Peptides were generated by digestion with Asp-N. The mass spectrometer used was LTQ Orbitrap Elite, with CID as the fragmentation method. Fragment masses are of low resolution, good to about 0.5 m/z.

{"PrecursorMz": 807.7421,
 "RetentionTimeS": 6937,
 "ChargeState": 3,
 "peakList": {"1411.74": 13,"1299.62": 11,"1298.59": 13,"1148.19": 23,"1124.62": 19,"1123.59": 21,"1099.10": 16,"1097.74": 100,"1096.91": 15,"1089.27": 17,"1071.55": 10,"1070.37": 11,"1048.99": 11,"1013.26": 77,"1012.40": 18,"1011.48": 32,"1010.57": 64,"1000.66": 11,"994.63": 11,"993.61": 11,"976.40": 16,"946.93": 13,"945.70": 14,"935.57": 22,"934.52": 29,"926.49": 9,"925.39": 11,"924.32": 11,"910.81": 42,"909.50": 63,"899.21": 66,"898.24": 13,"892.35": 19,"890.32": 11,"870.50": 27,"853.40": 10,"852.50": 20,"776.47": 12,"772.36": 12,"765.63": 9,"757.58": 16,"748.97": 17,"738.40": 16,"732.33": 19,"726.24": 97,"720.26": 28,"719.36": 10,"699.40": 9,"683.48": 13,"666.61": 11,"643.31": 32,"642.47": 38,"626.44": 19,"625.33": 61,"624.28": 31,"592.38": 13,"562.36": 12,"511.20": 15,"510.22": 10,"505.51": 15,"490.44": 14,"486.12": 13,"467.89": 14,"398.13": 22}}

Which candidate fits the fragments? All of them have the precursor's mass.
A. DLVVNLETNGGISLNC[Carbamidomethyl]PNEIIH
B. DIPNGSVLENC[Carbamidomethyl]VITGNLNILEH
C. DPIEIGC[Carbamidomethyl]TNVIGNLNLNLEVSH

DIPNGSVLENC[Carbamidomethyl]VITGNLNILEH, labeled B.

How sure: 99%
Ion assignments:
- y3, 398.13
- y4, 511.20
- y10^2, 562.36
- y5, 625.33
- y5 iso1, 626.44
- y6, 738.40
- y13^2, 748.97
- b15-18^2, 776.47
- y7, 852.50
- y7 iso1, 853.40
- b17^2, 899.21
- y8, 909.50
- y9, 1010.57
- y9 iso1, 1011.48
- y19^2, 1048.99
- y20^2, 1096.91
- y10, 1123.59
- y10 iso1, 1124.62
- b12, 1298.59
- b12 iso1, 1299.62
- b13, 1411.74